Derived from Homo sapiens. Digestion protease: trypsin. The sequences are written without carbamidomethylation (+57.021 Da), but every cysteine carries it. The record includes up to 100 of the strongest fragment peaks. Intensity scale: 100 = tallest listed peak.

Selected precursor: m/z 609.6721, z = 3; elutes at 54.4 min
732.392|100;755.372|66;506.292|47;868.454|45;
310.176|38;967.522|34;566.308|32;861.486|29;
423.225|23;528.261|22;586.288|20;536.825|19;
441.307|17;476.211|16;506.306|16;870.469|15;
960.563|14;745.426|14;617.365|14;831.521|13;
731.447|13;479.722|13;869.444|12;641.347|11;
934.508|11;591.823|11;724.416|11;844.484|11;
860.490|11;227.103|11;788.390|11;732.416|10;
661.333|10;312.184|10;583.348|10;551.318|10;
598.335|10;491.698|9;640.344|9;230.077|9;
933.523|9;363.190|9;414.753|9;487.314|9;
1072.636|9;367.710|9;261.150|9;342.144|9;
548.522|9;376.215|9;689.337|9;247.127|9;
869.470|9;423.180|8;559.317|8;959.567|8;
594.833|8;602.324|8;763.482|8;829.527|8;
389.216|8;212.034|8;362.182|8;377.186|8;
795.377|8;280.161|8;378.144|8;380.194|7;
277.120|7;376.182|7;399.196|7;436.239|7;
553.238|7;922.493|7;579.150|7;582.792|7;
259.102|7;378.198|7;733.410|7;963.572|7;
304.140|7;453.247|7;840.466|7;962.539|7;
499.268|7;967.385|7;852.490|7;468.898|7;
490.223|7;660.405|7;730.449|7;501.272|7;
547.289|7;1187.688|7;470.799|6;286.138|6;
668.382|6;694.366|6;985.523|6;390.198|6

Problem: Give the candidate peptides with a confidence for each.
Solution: HLEFLDLVKPEPVYK
Estimated probability: 99%
Close rivals: none close

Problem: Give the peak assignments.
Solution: 310.176: y2, 506.292: y4, 732.392: y6, 860.490: y7, 959.567: y8, 1072.636: y9, 536.825: y9(2+), 1187.688: y10, 724.416: y12(2+), 380.194: b3, 640.344: b5, 755.372: b6, 868.454: b7, 967.522: b8, 362.182: b3-18, 840.466: a7, 423.225: internal-PEPV, 586.288: internal-PEPVY

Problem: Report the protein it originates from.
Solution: Very-long-chain (3R)-3-hydroxyacyl-CoA dehydratase 3 (HACD3, Q9P035), residues 58 to 72.